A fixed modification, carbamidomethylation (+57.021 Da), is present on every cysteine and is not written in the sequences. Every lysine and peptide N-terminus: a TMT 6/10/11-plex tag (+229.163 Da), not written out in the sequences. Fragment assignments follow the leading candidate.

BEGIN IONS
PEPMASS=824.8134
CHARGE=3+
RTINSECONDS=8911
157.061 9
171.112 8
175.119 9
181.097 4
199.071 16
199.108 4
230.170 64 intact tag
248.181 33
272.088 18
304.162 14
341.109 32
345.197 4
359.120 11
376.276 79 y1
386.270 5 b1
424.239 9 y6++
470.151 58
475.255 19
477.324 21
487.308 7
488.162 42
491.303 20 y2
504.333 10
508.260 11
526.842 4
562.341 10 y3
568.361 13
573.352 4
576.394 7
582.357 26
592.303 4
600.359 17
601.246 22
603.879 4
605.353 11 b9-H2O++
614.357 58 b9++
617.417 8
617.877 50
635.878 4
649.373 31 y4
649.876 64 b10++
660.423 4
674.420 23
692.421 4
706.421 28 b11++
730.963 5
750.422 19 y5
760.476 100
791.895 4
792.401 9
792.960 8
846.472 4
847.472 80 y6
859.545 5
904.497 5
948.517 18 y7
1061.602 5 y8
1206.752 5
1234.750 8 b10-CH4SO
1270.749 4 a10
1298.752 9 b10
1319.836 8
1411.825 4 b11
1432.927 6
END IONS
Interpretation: RPLM(ox)VLGSQALLTPTSADK
Est. probability: 99%
Formula: C103[13C]8H192N26[15N]2O32S; Calculated mass: 2471.4187 Da; Precursor error: -0.1 ppm; Share of listed intensity explained: 43%

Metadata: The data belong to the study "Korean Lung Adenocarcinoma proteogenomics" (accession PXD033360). Sample organism: Homo sapiens. Conditions of this sample: material: lung tissue; clinical group: never-smoker lung adenocarcinoma without EGFR or ALK alteration; extract: tryptic peptides, high-pH reversed-phase fraction, global proteome; fraction: 18. Proteins were proteolysed with trypsin. Measured on Q Exactive (HCD).